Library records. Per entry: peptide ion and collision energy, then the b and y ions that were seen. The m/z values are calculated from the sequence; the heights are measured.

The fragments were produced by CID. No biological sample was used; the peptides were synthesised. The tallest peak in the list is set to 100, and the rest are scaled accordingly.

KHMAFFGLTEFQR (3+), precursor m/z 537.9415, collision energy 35
-----
Ion at 175.12, int. 6 (y1)
Ion at 266.16, int. 4 (b2)
Ion at 290.15, int. 1 (y4^2+)
Ion at 303.18, int. 10 (y2)
Ion at 308.16, int. 2 (b5^2+)
Ion at 340.67, int. 23 (y5^2+)
Ion at 381.69, int. 22 (b6^2+)
Ion at 397.20, int. 18 (b3)
Ion at 410.20, int. 13 (b7^2+)
Ion at 425.72, int. 4 (y7^2+)
Ion at 450.25, int. 72 (y3)
Ion at 466.74, int. 87 (b8^2+)
Ion at 468.24, int. 7 (b4)
Ion at 499.26, int. 16 (y8^2+)
Ion at 517.27, int. 50 (b9^2+)
Ion at 572.79, int. 32 (y9^2+)
Ion at 579.29, int. 63 (y4)
Ion at 581.79, int. 39 (b10^2+)
Ion at 608.31, int. 6 (y10^2+)
Ion at 615.31, int. 13 (b5)
Ion at 655.32, int. 21 (b11^2+)
Ion at 673.83, int. 5 (y11^2+)
Ion at 680.34, int. 100 (y5)
Ion at 719.35, int. 25 (b12^2+)
Ion at 742.36, int. 18 (y12^2+)
Ion at 762.38, int. 13 (b6)
Ion at 793.42, int. 8 (y6)
Ion at 819.40, int. 13 (b7)
Ion at 850.44, int. 16 (y7)
Ion at 932.48, int. 22 (b8)
Ion at 997.51, int. 1 (y8)
Ion at 1033.53, int. 3 (b9)
-----

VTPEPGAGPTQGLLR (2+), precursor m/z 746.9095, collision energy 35
-----
Ion at 427.22, int. 3 (b4)
Ion at 533.80, int. 30 (y11^2+)
Ion at 646.85, int. 100 (y13^2+)
Ion at 652.33, int. 3 (b7)
Ion at 697.38, int. 2 (y14^2+)
Ion at 784.47, int. 2 (y7)
Ion at 841.49, int. 6 (y8)
Ion at 1066.60, int. 23 (y11)
Ion at 1292.70, int. 2 (y13)
-----

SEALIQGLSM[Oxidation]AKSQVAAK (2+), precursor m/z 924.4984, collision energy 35
-----
Ion at 288.12, int. 19 (b3)
Ion at 289.19, int. 12 (y3)
Ion at 388.26, int. 12 (y4)
Ion at 401.20, int. 25 (b4)
Ion at 514.29, int. 19 (b5)
Ion at 516.31, int. 6 (y5)
Ion at 603.35, int. 38 (y6)
Ion at 642.35, int. 12 (b6)
Ion at 667.86, int. 19 (y13^2+)
Ion at 699.37, int. 12 (b7)
Ion at 724.40, int. 25 (y14^2+)
Ion at 730.87, int. 19 (b14^2+)
Ion at 731.44, int. 25 (y7)
Ion at 780.94, int. 25 (y15^2+)
Ion at 802.48, int. 31 (y8)
Ion at 812.45, int. 19 (b8)
Ion at 815.93, int. 12 (b16^2+)
Ion at 816.46, int. 56 (y16^2+)
Ion at 851.45, int. 25 (b17^2+)
Ion at 880.98, int. 25 (y17^2+)
Ion at 899.48, int. 25 (b9)
Ion at 949.51, int. 19 (y9)
Ion at 1036.55, int. 81 (y10)
Ion at 1046.52, int. 12 (b10)
Ion at 1117.56, int. 19 (b11)
Ion at 1149.63, int. 19 (y11)
Ion at 1206.65, int. 100 (y12)
Ion at 1245.65, int. 12 (b12)
Ion at 1332.68, int. 12 (b13)
Ion at 1334.71, int. 62 (y13)
Ion at 1447.79, int. 19 (y14)
Ion at 1460.74, int. 12 (b14)
Ion at 1559.81, int. 31 (b15)
Ion at 1560.88, int. 6 (y15)
Ion at 1630.85, int. 19 (b16)
Ion at 1701.88, int. 12 (b17)
-----

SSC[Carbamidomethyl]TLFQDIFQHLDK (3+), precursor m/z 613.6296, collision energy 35
-----
Ion at 175.07, int. 1 (b2)
Ion at 262.14, int. 2 (y2)
Ion at 335.10, int. 2 (b3)
Ion at 375.22, int. 1 (y3)
Ion at 394.21, int. 2 (y6^2+)
Ion at 436.15, int. 1 (b4)
Ion at 450.75, int. 3 (y7^2+)
Ion at 508.26, int. 2 (y8^2+)
Ion at 512.28, int. 3 (y4)
Ion at 549.23, int. 8 (b5)
Ion at 572.29, int. 3 (y9^2+)
Ion at 640.34, int. 2 (y5)
Ion at 645.83, int. 20 (y10^2+)
Ion at 702.37, int. 24 (y11^2+)
Ion at 752.89, int. 68 (y12^2+)
Ion at 787.41, int. 7 (y6)
Ion at 789.37, int. 2 (b13^2+)
Ion at 824.36, int. 6 (b7)
Ion at 832.91, int. 100 (y13^2+)
Ion at 846.89, int. 2 (b14^2+)
Ion at 876.42, int. 6 (y14^2+)
Ion at 900.49, int. 1 (y7)
Ion at 939.39, int. 1 (b8)
Ion at 1015.52, int. 2 (y8)
-----

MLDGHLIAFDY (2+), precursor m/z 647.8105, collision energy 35
-----
Ion at 182.08, int. 2 (y1)
Ion at 245.13, int. 15 (b2)
Ion at 297.11, int. 63 (y2)
Ion at 334.17, int. 16 (b6^2+)
Ion at 360.16, int. 3 (b3)
Ion at 417.18, int. 2 (b4)
Ion at 426.23, int. 4 (b8^2+)
Ion at 439.72, int. 2 (y7^2+)
Ion at 444.18, int. 21 (y3)
Ion at 499.76, int. 10 (b9^2+)
Ion at 515.21, int. 33 (y4)
Ion at 525.75, int. 4 (y9^2+)
Ion at 554.24, int. 5 (b5)
Ion at 557.27, int. 100 (b10^2+)
Ion at 582.29, int. 14 (y10^2+)
Ion at 628.30, int. 9 (y5)
Ion at 667.32, int. 9 (b6)
Ion at 741.38, int. 4 (y6)
Ion at 780.41, int. 72 (b7)
Ion at 851.44, int. 48 (b8)
Ion at 878.44, int. 1 (y7)
Ion at 935.46, int. 4 (y8)
Ion at 998.51, int. 86 (b9)
Ion at 1050.49, int. 52 (y9)
Ion at 1113.54, int. 43 (b10)
Ion at 1163.57, int. 6 (y10)
-----

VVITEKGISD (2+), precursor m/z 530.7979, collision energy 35
-----
Ion at 199.14, int. 33 (b2)
Ion at 312.23, int. 10 (b3)
Ion at 391.18, int. 2 (y4)
Ion at 413.28, int. 6 (b4)
Ion at 431.73, int. 21 (y8^2+)
Ion at 464.28, int. 3 (b9^2+)
Ion at 481.26, int. 2 (y9^2+)
Ion at 519.28, int. 5 (y5)
Ion at 542.32, int. 2 (b5)
Ion at 648.32, int. 11 (y6)
Ion at 670.41, int. 2 (b6)
Ion at 749.37, int. 39 (y7)
Ion at 862.45, int. 100 (y8)
-----

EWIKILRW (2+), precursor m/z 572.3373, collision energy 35
-----
Ion at 205.10, int. 12 (y1)
Ion at 294.19, int. 2 (y4^2+)
Ion at 316.13, int. 35 (b2)
Ion at 335.70, int. 7 (b5^2+)
Ion at 358.23, int. 13 (y5^2+)
Ion at 361.20, int. 23 (y2)
Ion at 392.24, int. 1 (b6^2+)
Ion at 414.78, int. 25 (y6^2+)
Ion at 429.21, int. 9 (b3)
Ion at 470.29, int. 89 (b7^2+)
Ion at 474.28, int. 85 (y3)
Ion at 507.82, int. 57 (y7^2+)
Ion at 557.31, int. 11 (b4)
Ion at 587.37, int. 100 (y4)
Ion at 670.39, int. 11 (b5)
Ion at 715.46, int. 97 (y5)
Ion at 783.48, int. 6 (b6)
Ion at 828.55, int. 56 (y6)
Ion at 939.58, int. 11 (b7)
Ion at 1014.62, int. 1 (y7)
-----

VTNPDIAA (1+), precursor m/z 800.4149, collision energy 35
-----
Ion at 412.22, int. 2 (b4)
Ion at 486.26, int. 40 (y5)
Ion at 527.25, int. 8 (b5)
Ion at 600.30, int. 12 (y6)
Ion at 640.33, int. 100 (b6)
Ion at 711.37, int. 58 (b7)
-----

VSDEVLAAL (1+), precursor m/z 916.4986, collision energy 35
-----
Ion at 387.26, int. 2 (y4)
Ion at 431.18, int. 4 (b4)
Ion at 486.33, int. 2 (y5)
Ion at 530.25, int. 4 (b5)
Ion at 615.37, int. 13 (y6)
Ion at 643.33, int. 13 (b6)
Ion at 714.37, int. 34 (b7)
Ion at 730.40, int. 2 (y7)
Ion at 785.40, int. 100 (b8)
Ion at 817.43, int. 2 (y8)
-----

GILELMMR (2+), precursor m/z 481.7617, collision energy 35
-----
Ion at 171.11, int. 18 (b2)
Ion at 175.12, int. 9 (y1)
Ion at 284.20, int. 24 (b3)
Ion at 306.16, int. 34 (y2)
Ion at 396.71, int. 100 (y6^2+)
Ion at 413.24, int. 28 (b4)
Ion at 437.20, int. 56 (y3)
Ion at 453.25, int. 6 (y7^2+)
Ion at 526.32, int. 33 (b5)
Ion at 550.28, int. 51 (y4)
Ion at 657.36, int. 28 (b6)
Ion at 679.33, int. 68 (y5)
Ion at 788.40, int. 15 (b7)
Ion at 792.41, int. 79 (y6)
-----

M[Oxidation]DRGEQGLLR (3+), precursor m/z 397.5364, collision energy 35
-----
Ion at 175.12, int. 13 (y1)
Ion at 201.15, int. 6 (y3^2+)
Ion at 229.66, int. 4 (y4^2+)
Ion at 263.07, int. 4 (b2)
Ion at 288.20, int. 39 (y2)
Ion at 293.69, int. 19 (y5^2+)
Ion at 303.12, int. 28 (b5^2+)
Ion at 358.21, int. 22 (y6^2+)
Ion at 367.15, int. 81 (b6^2+)
Ion at 386.72, int. 28 (y7^2+)
Ion at 401.29, int. 7 (y3)
Ion at 419.17, int. 6 (b3)
Ion at 452.20, int. 11 (b8^2+)
Ion at 458.31, int. 100 (y4)
Ion at 464.77, int. 9 (y8^2+)
Ion at 476.19, int. 2 (b4)
Ion at 508.75, int. 6 (b9^2+)
Ion at 522.28, int. 15 (y9^2+)
Ion at 586.37, int. 13 (y5)
Ion at 605.23, int. 22 (b5)
Ion at 790.31, int. 4 (b7)
-----

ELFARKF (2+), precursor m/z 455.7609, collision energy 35
-----
Ion at 166.09, int. 53 (y1)
Ion at 243.13, int. 23 (b2)
Ion at 261.16, int. 3 (y4^2+)
Ion at 294.18, int. 9 (y2)
Ion at 309.17, int. 5 (b5^2+)
Ion at 334.70, int. 53 (y5^2+)
Ion at 373.22, int. 48 (b6^2+)
Ion at 390.20, int. 9 (b3)
Ion at 391.24, int. 52 (y6^2+)
Ion at 450.28, int. 13 (y3)
Ion at 461.24, int. 1 (b4)
Ion at 521.32, int. 38 (y4)
Ion at 617.34, int. 7 (b5)
Ion at 668.39, int. 100 (y5)
Ion at 745.44, int. 64 (b6)
Ion at 781.47, int. 4 (y6)
-----

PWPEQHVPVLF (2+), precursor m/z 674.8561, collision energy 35
-----
Ion at 279.17, int. 11 (y2)
Ion at 284.14, int. 44 (b2)
Ion at 381.19, int. 2 (b3)
Ion at 388.18, int. 2 (b6^2+)
Ion at 437.71, int. 8 (b7^2+)
Ion at 475.29, int. 49 (y4)
Ion at 486.24, int. 6 (b8^2+)
Ion at 510.23, int. 13 (b4)
Ion at 533.29, int. 7 (y9^2+)
Ion at 535.77, int. 42 (b9^2+)
Ion at 574.36, int. 10 (y5)
Ion at 592.32, int. 100 (b10^2+)
Ion at 626.33, int. 7 (y10^2+)
Ion at 638.29, int. 5 (b5)
Ion at 711.42, int. 3 (y6)
Ion at 775.35, int. 9 (b6)
Ion at 839.48, int. 4 (y7)
Ion at 874.42, int. 90 (b7)
Ion at 968.52, int. 1 (y8)
Ion at 971.47, int. 1 (b8)
Ion at 1065.57, int. 87 (y9)
Ion at 1070.54, int. 11 (b9)
Ion at 1183.63, int. 3 (b10)
-----